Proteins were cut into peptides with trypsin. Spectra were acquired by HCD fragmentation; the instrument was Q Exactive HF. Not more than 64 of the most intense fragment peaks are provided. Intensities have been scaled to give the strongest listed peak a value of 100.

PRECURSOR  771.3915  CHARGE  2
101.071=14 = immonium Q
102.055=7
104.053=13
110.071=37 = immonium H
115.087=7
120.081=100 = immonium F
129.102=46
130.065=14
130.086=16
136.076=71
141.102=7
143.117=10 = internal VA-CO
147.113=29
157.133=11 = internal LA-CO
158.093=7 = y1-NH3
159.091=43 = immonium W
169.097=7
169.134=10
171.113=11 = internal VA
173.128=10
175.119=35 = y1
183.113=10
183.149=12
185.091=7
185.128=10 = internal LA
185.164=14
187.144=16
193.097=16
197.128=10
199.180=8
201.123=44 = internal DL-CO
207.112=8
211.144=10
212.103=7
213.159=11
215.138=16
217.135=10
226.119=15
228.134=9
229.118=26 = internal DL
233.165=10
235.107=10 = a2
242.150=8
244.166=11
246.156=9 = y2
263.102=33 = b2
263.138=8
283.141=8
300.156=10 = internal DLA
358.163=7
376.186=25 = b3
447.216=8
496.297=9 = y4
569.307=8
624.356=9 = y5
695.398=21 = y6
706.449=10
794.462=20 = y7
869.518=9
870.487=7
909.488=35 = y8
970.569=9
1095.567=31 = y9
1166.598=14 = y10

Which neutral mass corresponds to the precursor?
That works out to 1540.768 Da: (m/z − 1.00728) × 2.

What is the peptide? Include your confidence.
FDLAWDVAQHLAR 90%